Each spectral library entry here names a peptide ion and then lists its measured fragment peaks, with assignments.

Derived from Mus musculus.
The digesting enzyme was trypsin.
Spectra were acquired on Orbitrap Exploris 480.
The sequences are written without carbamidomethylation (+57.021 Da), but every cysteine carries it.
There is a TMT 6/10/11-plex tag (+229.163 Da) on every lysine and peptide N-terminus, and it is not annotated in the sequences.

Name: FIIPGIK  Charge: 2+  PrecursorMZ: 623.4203
* {110.0714, 2}
* {120.0808, 6} = imm. F
* {136.0760, 1}
* {155.0819, 1} = internal-PG
* {173.1496, 2}
* {175.1188, 1}
* {175.1554, 2}
* {186.1539, 2}
* {188.1593, 3}
* {201.1235, 1}
* {229.1667, 1}
* {230.1702, 41} = cleaved tag
* {248.1809, 3}
* {251.2477, 52}
* {253.2416, 42}
* {257.2549, 38}
* {259.2749, 42}
* {261.2686, 45}
* {268.1666, 1} = internal-IPG
* {282.1089, 2}
* {322.2208, 1} = y4++
* {331.2090, 2}
* {343.2546, 2}
* {349.2436, 13} = a1
* {351.3110, 2}
* {376.2767, 17} = y1
* {377.2382, 44} = b1
* {401.1836, 2}
* {414.2701, 1}
* {429.1808, 2}
* {437.2933, 1}
* {450.2548, 3}
* {462.3283, 13} = a2
* {471.3082, 2}
* {485.3074, 2}
* {486.3115, 7}
* {488.3163, 3}
* {489.3568, 9} = y2
* {490.3228, 53} = b2
* {546.3809, 10} = y3
* {559.4208, 1}
* {563.3383, 4}
* {575.4123, 7} = a3
* {576.3948, 2}
* {603.4072, 32} = b3
* {625.4233, 1} = y4-H2O
* {642.4312, 1}
* {643.4340, 100} = y4
* {665.3844, 1}
* {671.3978, 1}
* {677.4303, 2}
* {704.4535, 2}
* {756.5183, 14} = y5
* {757.4837, 4} = b5
* {761.4362, 1}
* {842.5765, 1}
* {869.5994, 5} = y6
* {870.5753, 2}
* {1001.5001, 2}
* {1016.6716, 3}
* {1087.7111, 4}
* {1088.7070, 12}
* {1090.7090, 8}
Reliability: 0.98

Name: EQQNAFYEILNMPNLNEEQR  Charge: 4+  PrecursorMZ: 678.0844
* {120.0808, 46} = imm. F
* {136.0758, 40} = imm. Y
* {158.0930, 3} = y1-NH3
* {167.0811, 3}
* {175.1190, 8} = y1
* {199.1807, 3} = internal-IL-CO
* {212.1029, 14} = internal-PN
* {215.1389, 6} = internal-EI-CO
* {218.0954, 3}
* {226.0822, 5}
* {227.1761, 3} = internal-IL
* {228.1344, 11} = internal-LN
* {230.1708, 3} = cleaved tag
* {243.1344, 4} = internal-EI
* {251.2477, 3}
* {259.2750, 3}
* {265.1177, 8} = internal-YE-CO
* {283.1447, 9} = internal-FY-CO
* {286.1519, 4} = y2-NH3
* {293.1132, 22} = internal-YE
* {303.1775, 13} = y2
* {311.1394, 7} = internal-FY
* {325.1908, 3}
* {339.1579, 3}
* {341.2178, 5} = internal-ILN
* {342.6786, 4}
* {359.2151, 8} = b1
* {367.2076, 3}
* {376.2390, 3}
* {406.1976, 4} = internal-YEI
* {432.2225, 8} = y3
* {440.1807, 8} = internal-FYE
* {469.2633, 3} = b2-H2O
* {487.2712, 23} = b2
* {504.2991, 14}
* {561.2623, 8} = y4
* {587.3374, 5} = a3
* {615.3311, 35} = b3
* {658.2797, 7} = y5-NH3
* {675.3059, 24} = y5
* {701.3778, 5} = a4
* {712.3491, 9} = b4-NH3
* {729.3727, 60} = b4
* {772.4184, 11} = a5
* {783.3845, 4} = b5-NH3
* {788.3895, 17} = y6
* {800.4111, 100} = b5
* {885.4061, 7} = y7-NH3
* {902.4368, 27} = y7
* {913.3984, 4}
* {919.4816, 8} = a6
* {930.4520, 8} = b6-NH3
* {947.4779, 55} = b6
* {982.4607, 16} = y8-NH3
* {999.4858, 91} = y8
* {1110.5481, 13} = b7
* {1130.5326, 10} = y9
* {1222.5588, 6} = b8-NH3
* {1227.5332, 6} = y10-NH3
* {1239.5847, 22} = b8
* {1244.5713, 17} = y10
* {1340.6305, 4} = y11-NH3
* {1357.6421, 5} = y11
* {1358.6704, 3}
Reliability: 0.99